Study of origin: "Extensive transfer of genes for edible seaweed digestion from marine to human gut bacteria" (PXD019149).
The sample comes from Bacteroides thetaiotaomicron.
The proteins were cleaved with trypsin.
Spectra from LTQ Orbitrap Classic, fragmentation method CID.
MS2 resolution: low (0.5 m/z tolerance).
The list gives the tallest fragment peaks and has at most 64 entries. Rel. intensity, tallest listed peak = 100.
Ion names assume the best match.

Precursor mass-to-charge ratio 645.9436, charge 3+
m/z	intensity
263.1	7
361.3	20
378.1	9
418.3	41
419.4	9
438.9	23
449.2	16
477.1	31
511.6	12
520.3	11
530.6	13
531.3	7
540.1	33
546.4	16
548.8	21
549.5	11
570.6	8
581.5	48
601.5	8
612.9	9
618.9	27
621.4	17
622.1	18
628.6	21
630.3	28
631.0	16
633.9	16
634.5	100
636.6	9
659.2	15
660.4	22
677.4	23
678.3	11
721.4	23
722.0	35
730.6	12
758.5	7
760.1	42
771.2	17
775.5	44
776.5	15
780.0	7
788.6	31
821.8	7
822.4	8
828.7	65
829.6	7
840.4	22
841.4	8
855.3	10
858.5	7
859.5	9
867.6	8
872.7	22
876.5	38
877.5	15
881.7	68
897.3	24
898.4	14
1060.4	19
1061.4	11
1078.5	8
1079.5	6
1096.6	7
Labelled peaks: b2 (263.1), y2 (361.3), b3 (378.1), y3 (418.3), y3 13C (419.4), y7^2+ (438.9), b8^2+ or a4 (449.2), b4 (477.1), y8^2+ (520.3), y4 (546.4), y9^2+ (548.8), b10^2+ (581.5), y10-H2O^2+ (621.4), y5 (660.4), b6 (677.4), b6 13C (678.3), y12-H2O^2+ (721.4), y12^2+ (730.6), y6-NH3 (758.5), b13^2+ (760.1), y6 (775.5), y6 13C (776.5), b14^2+ (788.6), b7-H2O (822.4), b7 (840.4), b7 13C (841.4), y7-H2O (858.5), y7-NH3 (859.5), y7 (876.5), y7 13C (877.5), b15^2+ (881.7), b8 (897.3), b8 13C (898.4), b9 (1060.4), b9 13C (1061.4), y9-H2O (1078.5), y9 (1096.6)
Candidate sequences:
#1 DM(ox)DVSIYGYTDNQGWR [0.99]
PTMs: oxidation on M2
Formula: C83H118N22O30S
Monoisotopic mass: 1934.8105 Da
Precursor mass error: -0.8 ppm
Share of listed intensity explained: 59%
Bonds covered: 13 of 15
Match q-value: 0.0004
Neutral mass: 1934.809 Da